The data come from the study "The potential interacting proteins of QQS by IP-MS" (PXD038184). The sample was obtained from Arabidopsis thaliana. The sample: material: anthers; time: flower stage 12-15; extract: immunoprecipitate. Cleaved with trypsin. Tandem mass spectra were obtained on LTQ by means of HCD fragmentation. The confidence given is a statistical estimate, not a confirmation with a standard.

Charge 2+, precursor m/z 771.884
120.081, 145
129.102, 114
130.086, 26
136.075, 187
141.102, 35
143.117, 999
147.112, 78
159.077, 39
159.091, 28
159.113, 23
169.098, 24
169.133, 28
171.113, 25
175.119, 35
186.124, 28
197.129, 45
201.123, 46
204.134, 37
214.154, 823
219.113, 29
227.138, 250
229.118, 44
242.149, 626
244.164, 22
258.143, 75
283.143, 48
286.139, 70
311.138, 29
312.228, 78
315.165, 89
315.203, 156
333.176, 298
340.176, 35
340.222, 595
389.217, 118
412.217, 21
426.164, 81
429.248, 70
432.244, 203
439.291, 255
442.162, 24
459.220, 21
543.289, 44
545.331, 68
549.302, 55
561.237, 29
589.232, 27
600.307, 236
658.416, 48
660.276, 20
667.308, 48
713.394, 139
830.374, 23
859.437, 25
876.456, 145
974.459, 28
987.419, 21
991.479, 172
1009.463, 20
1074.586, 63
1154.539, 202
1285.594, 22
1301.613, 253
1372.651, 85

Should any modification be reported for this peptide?
Yes (carbamidomethylation on the N-terminus).

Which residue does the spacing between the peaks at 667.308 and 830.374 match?
A residue mass of 163.063, that of tyrosine (Y), matches the observed gap of 163.066.

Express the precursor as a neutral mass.
Evaluating 2 × (m/z − 1.00728) gives 1541.753 Da.

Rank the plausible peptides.
[Carbamidomethyl]-LAFYDYIGNNPAK, very likely

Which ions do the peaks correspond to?
120.081 (Imm-F); 129.102 (y1-H2O+); 130.086 (y1-NH3+); 136.075 (Imm-Y); 141.102 (PA-CO internal); 143.117 (a1+); 147.112 (y1+); 169.098 (PA internal); 171.113 (b1+); 201.123 (y2-NH3+); 214.154 (a2+); 219.113 (AF internal); 242.149 (b2+); 283.143 (FY-CO internal); 311.138 (FY internal); 315.203 (y3+); 389.217 (b3+); 412.217 (y4-NH3+); 426.164 (FYD internal); 429.248 (y4+); 442.162 (YDY internal); 543.289 (y5+); 589.232 (FYDY internal); 600.307 (y6+); 667.308 (b5+); 713.394 (y7+); 830.374 (b6+); 859.437 (y8-NH3+); 876.456 (y8+); 974.459 (y9-NH3+); 991.479 (y9+); 1154.539 (y10+); 1301.613 (y11+); 1372.651 (y12+)

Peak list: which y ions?
y1, y3, y4, y5, y6, y7, y8, y9, y10, y11 and y12.